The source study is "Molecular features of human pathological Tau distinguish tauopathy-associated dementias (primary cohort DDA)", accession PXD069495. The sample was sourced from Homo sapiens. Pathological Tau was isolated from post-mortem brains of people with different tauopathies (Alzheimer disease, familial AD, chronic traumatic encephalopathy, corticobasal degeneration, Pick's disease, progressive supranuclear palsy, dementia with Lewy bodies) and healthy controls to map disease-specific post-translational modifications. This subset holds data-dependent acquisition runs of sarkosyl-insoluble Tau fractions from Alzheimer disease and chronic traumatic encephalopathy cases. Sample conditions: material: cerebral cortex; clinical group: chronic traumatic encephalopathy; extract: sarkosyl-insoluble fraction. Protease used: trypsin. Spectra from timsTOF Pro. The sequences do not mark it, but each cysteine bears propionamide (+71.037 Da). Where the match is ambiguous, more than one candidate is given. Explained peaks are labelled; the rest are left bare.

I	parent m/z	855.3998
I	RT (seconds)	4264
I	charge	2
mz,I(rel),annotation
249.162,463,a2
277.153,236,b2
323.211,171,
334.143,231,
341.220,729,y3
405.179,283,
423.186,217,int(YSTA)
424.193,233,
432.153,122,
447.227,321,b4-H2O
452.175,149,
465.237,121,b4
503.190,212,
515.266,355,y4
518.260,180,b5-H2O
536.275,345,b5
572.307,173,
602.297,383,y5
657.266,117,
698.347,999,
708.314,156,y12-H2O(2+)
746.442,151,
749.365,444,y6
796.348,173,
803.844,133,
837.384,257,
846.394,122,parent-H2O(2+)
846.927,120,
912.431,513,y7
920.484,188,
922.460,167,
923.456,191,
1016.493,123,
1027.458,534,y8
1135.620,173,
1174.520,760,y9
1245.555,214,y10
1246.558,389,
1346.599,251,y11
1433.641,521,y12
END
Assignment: IYSTAFDYFSCPPK 0.99
Elemental formula: C81H112N16O23S
Matched intensity: 59%
Bonds covered: 10 of 13
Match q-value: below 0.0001
Measured neutral mass: 1708.785 Da
Residues whose order the peaks leave open: I1-Y2, P12-K14
Probable co-eluting peptide: ADMGGAATICSAIVSAAK/2 at m/z 854.43, with 432.153 (b5); 503.190 (b6); 746.442 (y8); 920.484 (y9)